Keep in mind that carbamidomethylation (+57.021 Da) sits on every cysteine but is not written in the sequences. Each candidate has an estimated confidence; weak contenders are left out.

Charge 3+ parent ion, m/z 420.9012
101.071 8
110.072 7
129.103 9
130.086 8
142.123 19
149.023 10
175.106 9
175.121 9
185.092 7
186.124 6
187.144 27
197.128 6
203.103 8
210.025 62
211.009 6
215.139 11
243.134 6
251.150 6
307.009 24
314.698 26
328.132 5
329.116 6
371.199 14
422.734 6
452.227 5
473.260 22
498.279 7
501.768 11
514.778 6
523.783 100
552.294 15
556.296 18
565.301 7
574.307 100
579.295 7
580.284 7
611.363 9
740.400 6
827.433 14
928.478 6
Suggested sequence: ITTTSEIRSPR
ID confidence: very strong, 99%
Formula: C52H93N17O19 | Intensity explained: 61% | Cleavages seen: 6 of 10 | Order not fixed by the main ion series: S5-E6, I7-P10
Assignments: 175.106 = internal TT-28; 175.121 = y1; 185.092 = internal SP; 187.144 = a2; 197.128 = b2-18; 203.103 = internal TT; 215.139 = b2; 243.134 = internal EI; 314.698 = y5(2+); 422.734 = y7(2+); 473.260 = y8(2+); 498.279 = y4-17; 514.778 = y9-18(2+); 523.783 = y9(2+); 565.301 = y10-18(2+); 574.307 = y10(2+); 611.363 = y5-17; 740.400 = y6-17; 827.433 = y7-17; 928.478 = y8-17

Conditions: The sample comes from Homo sapiens. Experimental condition: material: ejaculated spermatozoa. Method used for fragmentation: HCD.